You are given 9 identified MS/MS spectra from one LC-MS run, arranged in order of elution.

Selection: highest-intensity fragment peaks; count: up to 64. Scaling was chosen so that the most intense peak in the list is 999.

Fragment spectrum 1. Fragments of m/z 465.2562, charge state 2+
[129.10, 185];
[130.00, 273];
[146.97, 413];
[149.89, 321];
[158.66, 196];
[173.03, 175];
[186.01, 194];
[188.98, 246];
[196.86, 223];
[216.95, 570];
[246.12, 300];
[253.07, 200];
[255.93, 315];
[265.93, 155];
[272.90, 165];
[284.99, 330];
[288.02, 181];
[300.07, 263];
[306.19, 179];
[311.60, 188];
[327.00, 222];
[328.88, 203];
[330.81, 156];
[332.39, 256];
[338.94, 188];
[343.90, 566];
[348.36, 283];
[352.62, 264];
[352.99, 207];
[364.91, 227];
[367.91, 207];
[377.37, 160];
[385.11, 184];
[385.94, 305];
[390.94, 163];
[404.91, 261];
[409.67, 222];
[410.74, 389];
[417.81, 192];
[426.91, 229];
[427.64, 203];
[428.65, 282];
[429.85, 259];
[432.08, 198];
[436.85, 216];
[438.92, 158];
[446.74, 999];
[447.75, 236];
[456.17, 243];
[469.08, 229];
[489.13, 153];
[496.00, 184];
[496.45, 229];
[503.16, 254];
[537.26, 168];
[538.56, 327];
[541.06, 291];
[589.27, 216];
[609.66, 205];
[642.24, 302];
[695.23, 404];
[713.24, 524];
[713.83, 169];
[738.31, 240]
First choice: SEATGVPLR
Confidence in the match: good, 90%
Chemical formula: C39H68N12O14 | Order taken from the database: S1-E2, G5-V6, P7-R9
Assigned peaks:
- 216.95: b2
- 713.24: y7
- 642.24: y6
- 541.06: y5
- 188.98: a2
- 456.17: prec-H2O²⁺
- 385.11: y3
- 288.02: b3 or y2

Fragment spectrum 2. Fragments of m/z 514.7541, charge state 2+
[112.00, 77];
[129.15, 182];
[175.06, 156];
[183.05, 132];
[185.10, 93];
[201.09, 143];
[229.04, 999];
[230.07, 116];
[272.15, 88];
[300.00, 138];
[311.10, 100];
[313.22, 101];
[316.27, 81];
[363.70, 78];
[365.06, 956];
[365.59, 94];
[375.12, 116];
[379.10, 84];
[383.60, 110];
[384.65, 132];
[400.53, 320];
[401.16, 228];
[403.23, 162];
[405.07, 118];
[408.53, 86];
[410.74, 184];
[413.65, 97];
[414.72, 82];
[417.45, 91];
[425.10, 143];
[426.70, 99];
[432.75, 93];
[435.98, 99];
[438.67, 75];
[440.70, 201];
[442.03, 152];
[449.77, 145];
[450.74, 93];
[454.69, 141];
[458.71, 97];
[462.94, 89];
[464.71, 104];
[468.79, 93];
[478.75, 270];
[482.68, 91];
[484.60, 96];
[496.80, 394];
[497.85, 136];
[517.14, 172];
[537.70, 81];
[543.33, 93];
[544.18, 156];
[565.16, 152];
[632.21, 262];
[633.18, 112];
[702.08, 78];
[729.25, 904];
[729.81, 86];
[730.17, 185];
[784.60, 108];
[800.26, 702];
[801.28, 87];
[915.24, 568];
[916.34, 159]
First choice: IDAPDDQVR
Confidence in the match: firm, 99%
Chemical formula: C42H69N13O17 | Order taken from the database: D6-V8
Assigned peaks:
- 229.04: b2
- 365.06: y6²⁺
- 729.25: y6
- 800.26: y7
- 915.24: y8
- 400.53: y7²⁺
- 632.21: y5
- 517.14: y4
- 916.34: y8+i
- 175.06: y1
- 201.09: a2
- 300.00: b3
- 633.18: y5+i
- 272.15: a3
- 801.28: y7+i
- 379.10: b4-H2O

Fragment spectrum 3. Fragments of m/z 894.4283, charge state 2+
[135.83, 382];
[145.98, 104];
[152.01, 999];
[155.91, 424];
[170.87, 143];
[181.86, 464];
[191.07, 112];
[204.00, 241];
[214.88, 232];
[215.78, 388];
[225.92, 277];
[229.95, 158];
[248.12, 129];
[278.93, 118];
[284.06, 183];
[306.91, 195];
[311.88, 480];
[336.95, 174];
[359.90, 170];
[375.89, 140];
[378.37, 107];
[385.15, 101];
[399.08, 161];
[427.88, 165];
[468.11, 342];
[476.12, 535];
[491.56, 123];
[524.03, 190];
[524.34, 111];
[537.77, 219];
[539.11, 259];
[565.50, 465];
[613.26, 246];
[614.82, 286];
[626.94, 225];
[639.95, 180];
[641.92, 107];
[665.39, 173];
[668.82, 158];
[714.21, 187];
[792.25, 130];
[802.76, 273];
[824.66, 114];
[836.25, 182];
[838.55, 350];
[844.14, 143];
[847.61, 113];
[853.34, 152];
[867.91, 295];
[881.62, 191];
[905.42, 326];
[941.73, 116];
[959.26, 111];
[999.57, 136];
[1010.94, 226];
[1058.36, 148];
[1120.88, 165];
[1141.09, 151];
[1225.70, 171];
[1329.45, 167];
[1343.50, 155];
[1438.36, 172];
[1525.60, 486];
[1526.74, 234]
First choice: DM(ox)PVTVAVDSEGTSVHK
Confidence in the match: good, 90%
Chemical formula: C74H122N20O29S | Order taken from the database: D1-M2, D9-V15, H16-K17
Assigned peaks:
- 1525.60: y15
- 565.50: y11²⁺
- 614.82: y12²⁺
- 1526.74: y15+i
- 284.06: y2
- 665.39: y13²⁺
- 359.90: b3
- 1329.45: y13
- 1058.36: y10
- 959.26: y9

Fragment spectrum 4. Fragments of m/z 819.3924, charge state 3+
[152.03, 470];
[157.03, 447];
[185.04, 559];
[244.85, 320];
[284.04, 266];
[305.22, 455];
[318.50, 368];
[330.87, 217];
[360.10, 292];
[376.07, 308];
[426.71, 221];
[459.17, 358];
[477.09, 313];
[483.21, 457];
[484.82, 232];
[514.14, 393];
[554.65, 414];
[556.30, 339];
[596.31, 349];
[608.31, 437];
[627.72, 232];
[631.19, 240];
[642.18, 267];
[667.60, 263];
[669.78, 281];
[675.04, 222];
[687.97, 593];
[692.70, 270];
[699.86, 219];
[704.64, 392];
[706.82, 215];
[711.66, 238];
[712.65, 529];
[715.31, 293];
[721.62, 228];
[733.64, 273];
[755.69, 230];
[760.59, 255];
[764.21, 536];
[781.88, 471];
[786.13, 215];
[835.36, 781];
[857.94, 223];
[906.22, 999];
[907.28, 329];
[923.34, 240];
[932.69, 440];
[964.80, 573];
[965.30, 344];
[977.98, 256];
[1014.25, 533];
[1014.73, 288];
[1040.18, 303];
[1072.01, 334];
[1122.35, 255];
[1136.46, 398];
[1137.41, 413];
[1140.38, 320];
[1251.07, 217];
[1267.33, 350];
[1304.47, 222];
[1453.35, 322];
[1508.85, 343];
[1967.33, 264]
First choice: LAEDVDVSRGDM(ox)FVAADATTASAK
Confidence in the match: firm, 99%
Chemical formula: C102H166N28O40S | Order taken from the database: D6-V7, S8-M12, F13-V14, D17-T19, S22-K24
Assigned peaks:
- 906.22: y10
- 835.36: y9
- 964.80: y19²⁺
- 185.04: b2
- 764.21: y8
- 1014.25: y20²⁺
- 781.88: y23³⁺
- 305.22: y3
- 157.03: a2
- 1136.46: y22²⁺
- 1072.01: y21²⁺
- 907.28: y10+i
- 477.09: y5
- 376.07: y4
- 715.31: y21³⁺
- 631.19: y7-H2O
- 857.94: y17²⁺
- 1304.47: b12

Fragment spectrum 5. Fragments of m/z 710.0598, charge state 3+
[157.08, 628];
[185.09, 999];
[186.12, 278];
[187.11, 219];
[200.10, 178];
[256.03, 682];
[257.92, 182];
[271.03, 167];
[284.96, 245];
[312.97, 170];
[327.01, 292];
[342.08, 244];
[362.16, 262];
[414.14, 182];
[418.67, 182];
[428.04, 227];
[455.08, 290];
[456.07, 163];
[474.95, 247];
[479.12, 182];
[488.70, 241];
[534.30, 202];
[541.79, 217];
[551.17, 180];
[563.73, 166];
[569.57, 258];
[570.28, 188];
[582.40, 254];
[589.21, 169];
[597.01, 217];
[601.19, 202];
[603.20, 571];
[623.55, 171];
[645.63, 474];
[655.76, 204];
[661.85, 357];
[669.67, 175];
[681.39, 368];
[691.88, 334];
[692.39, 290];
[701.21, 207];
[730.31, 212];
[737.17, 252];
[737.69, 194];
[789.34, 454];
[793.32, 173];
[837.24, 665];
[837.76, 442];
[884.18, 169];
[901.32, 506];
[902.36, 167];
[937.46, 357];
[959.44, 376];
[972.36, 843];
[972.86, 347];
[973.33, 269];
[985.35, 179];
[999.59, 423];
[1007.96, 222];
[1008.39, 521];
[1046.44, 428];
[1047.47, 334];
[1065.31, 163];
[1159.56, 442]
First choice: LAAAQAEGEKLSGLSVQISQK
Confidence in the match: firm, 99%
Chemical formula: C91H158N26O32 | Order taken from the database: A6-E7, G8-K10, G13-L14, S15-V16, Q17-I18, S19-K21
Assigned peaks:
- 185.09: b2
- 972.36: y19²⁺
- 256.03: b3
- 837.24: y16²⁺
- 157.08: a2
- 603.20: y5
- 1008.39: y20²⁺
- 901.32: y17²⁺
- 789.34: y7
- 1159.56: y11
- 1046.44: y10
- 959.44: y9
- 937.46: y18²⁺
- 1047.47: y10+i
- 327.01: b4
- 455.08: b5
- 362.16: y3
- 737.17: y14²⁺
- 541.79: b11²⁺
- 884.18: b18²⁺

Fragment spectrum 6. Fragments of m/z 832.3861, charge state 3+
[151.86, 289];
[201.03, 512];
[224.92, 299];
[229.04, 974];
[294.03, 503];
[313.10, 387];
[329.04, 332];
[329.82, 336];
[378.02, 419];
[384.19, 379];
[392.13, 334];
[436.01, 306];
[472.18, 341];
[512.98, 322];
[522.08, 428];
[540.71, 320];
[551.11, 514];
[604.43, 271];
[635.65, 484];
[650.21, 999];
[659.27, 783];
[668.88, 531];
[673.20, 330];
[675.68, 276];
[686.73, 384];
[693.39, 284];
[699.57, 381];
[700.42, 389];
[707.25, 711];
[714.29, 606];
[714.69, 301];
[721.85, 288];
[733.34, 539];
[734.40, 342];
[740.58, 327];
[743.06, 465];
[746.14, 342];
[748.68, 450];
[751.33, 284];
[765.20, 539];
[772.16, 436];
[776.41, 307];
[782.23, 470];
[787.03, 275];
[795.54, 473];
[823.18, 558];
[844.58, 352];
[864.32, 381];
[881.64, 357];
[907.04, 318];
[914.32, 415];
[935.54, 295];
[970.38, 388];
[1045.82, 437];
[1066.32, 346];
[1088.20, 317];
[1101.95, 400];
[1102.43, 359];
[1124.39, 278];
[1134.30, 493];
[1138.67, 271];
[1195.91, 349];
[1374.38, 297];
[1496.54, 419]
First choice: VEGGITLHQPTGDEM(ox)SIYDAAM(ox)K
Confidence in the match: good, 90%
Chemical formula: C105H167N27O39S2 | Order taken from the database: V1-E2, G3-T6, L7-H8, P10-M15, S16-I17, M22-K23
Assigned peaks:
- 229.04: b2
- 714.29: y6
- 551.11: y5
- 201.03: a2
- 294.03: y2
- 1134.30: y21²⁺
- 914.32: y8
- 1101.95: b21²⁺
- 970.38: y17²⁺
- 844.58: y15²⁺
- 1066.32: b20²⁺
- 436.01: y4
- 935.54: b9

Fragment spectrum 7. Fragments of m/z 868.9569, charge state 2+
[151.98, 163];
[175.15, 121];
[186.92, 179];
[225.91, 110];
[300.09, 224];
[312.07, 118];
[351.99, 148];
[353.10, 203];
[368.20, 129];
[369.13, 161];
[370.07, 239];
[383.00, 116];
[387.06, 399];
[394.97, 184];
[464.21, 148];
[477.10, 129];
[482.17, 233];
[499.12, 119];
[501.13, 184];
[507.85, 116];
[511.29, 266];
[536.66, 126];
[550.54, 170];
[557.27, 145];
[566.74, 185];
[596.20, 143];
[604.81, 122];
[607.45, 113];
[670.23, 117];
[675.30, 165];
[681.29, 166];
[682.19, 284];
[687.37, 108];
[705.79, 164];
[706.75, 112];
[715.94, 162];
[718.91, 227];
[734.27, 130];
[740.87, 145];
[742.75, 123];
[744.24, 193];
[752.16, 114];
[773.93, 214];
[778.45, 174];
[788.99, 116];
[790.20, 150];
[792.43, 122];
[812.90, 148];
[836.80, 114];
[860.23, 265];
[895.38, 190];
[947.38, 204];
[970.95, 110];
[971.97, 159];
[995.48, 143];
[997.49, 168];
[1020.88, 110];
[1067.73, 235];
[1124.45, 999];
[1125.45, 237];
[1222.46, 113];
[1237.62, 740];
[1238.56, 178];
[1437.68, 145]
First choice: GELSLIGATTLNEYQK
Confidence in the match: firm, 99%
Chemical formula: C76H125N19O27 | Order taken from the database: G1-E2, A8-T9, T10-L11, N12-K16
Assigned peaks:
- 1124.45: y10
- 1237.62: y11
- 387.06: b4
- 1125.45: y10+i
- 482.17: b5-H2O
- 300.09: b3
- 895.38: y7
- 186.92: b2
- 1238.56: y11+i
- 681.29: y5
- 369.13: b4-H2O
- 1437.68: y13
- 670.23: b7

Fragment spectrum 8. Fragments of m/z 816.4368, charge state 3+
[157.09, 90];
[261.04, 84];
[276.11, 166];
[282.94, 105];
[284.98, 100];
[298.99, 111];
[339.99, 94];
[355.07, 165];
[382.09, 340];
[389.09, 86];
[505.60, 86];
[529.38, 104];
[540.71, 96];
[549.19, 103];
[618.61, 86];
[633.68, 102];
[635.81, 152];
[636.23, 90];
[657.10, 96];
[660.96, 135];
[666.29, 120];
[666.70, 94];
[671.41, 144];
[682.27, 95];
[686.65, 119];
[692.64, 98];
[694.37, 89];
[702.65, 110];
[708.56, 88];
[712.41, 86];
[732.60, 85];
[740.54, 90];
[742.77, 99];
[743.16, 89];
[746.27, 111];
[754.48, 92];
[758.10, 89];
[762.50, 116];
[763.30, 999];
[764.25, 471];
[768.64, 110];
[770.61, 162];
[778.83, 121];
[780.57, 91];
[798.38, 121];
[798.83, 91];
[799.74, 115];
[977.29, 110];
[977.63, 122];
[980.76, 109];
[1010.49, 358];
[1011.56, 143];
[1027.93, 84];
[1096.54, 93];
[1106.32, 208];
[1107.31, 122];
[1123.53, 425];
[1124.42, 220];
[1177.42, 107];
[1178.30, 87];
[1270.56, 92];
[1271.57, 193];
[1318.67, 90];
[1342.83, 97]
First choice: STLVRPVEGAIFAETIPFNETR
Confidence in the match: good, 90%
Chemical formula: C110H175N29O34 | Order taken from the database: S1-A10, E14-I16, F18-E20, T21-R22
Assigned peaks:
- 763.30: y6
- 764.25: y6+i
- 1123.53: b11
- 1010.49: b10
- 382.09: y6²⁺
- 1124.42: b11+i
- 276.11: y2
- 635.81: b12²⁺
- 671.41: b13²⁺
- 1011.56: b10+i
- 666.29: y5
- 1177.42: y10
- 1270.56: b12
- 157.09: y1-H2O
- 1178.30: y10+i

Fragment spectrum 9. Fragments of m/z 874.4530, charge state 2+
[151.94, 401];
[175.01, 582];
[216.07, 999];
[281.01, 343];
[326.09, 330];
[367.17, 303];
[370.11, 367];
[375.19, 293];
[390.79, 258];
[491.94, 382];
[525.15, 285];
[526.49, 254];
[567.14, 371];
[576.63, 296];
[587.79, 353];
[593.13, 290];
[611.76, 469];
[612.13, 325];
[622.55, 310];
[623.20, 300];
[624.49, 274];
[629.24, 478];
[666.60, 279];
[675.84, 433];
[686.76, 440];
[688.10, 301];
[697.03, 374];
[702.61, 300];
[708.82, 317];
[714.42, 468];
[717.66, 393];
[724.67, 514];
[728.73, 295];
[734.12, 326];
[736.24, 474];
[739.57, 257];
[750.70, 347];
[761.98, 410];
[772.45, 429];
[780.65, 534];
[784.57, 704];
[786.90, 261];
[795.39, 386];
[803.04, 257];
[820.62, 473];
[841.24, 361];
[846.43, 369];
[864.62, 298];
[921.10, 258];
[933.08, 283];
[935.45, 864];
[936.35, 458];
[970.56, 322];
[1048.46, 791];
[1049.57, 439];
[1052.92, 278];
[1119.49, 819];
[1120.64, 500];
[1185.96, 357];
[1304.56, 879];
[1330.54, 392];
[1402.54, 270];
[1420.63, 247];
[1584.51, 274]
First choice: SQIDNAALAQLFTEAR
Confidence in the match: firm, 99%
Chemical formula: C75H122N22O26 | Order taken from the database: S1-Q2, I3-D4, N5-A6, A9-Q10, F12-T13, E14-A15
Assigned peaks:
- 216.07: b2
- 1304.56: y12
- 935.45: y8
- 1119.49: y10
- 1048.46: y9
- 175.01: y1
- 1120.64: y10+i
- 629.24: b6
- 736.24: y6
- 936.35: y8+i
- 1049.57: y9+i
- 612.13: b6-NH3
- 623.20: y5
- 375.19: y3
- 525.15: y9²⁺
- 1402.54: y13-NH3

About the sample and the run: The sample derives from Cupriavidus necator H16. Cupriavidus necator was grown in bioreactors on different H2:CO2 gas ratios (1:1, 3:1, 8:1) to study single cell protein and PHB production. Cell pellets were sampled on days 0, 1 and 7 for label-free proteomics to compare protein expression across gas ratios and time. The sample: strain: H16 (ATCC 17699); material: cell pellet; medium: defined minimal medium DSM 55 modified. The protein sample was treated with trypsin for digestion. Which instrument? Orbitrap Fusion Lumos. Fragment tolerance: 0.5 m/z.